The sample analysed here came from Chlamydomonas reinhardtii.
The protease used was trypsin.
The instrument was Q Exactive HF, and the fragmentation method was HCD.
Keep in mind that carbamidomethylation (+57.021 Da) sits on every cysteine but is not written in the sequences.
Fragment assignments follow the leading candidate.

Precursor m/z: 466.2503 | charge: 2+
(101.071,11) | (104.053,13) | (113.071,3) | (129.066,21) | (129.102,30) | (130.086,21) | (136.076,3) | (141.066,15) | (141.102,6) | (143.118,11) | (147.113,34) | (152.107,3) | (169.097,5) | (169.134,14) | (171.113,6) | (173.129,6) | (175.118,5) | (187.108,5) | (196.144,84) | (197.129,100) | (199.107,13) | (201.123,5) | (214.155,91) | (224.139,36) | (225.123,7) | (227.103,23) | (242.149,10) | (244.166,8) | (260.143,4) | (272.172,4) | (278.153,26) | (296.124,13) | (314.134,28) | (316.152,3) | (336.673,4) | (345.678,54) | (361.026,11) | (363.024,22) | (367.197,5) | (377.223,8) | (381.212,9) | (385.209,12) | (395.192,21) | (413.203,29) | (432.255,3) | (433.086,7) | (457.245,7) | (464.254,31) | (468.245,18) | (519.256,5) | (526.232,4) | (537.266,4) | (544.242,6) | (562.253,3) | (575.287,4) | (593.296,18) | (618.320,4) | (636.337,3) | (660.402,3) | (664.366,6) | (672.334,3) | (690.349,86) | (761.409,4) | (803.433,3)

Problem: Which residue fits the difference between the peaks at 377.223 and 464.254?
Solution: gap=87.031; residue=serine (S); residue mass=87.032

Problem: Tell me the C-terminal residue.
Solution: Lysine [K].

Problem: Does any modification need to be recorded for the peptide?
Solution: No modifications to list.

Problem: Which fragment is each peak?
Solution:
147.11	y1
278.15	y2
377.22	y3
464.25	y4
593.30	y5
690.35	y6
345.68	y6²⁺
803.43	y7
242.15	b2
468.25	b4
129.10	y1-H2O
130.09	y1-NH3
260.14	y2-H2O
575.29	y5-H2O
672.33	y6-H2O
336.67	y6-H2O²⁺
224.14	b2-H2O
225.12	b2-NH3
537.27	b5-H2O
636.34	b6-H2O
101.07	a1
214.16	a2
457.25	prec-H2O²⁺
169.10	internal SV-H2O
187.11	internal SV
199.11	internal PE-CO
227.10	internal PE
296.12	internal PES-H2O
314.13	internal PES
316.15	internal ESV
413.20	internal PESV
544.24	internal PESVM
104.05	Imm-M

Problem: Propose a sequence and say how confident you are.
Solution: {"QLPESVMK": "confident, 99%"}

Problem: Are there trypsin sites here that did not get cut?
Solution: None were missed.

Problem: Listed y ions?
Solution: y1, y2, y3, y4, y5, y6 and y7.

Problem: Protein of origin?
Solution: PF16 (PF16, Q39587), residues 424 to 431 (shared; other genes: 1).

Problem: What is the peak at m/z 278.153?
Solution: At m/z 278.153 the ion is y2, which denotes the last 2 residues (MK), charge 1+.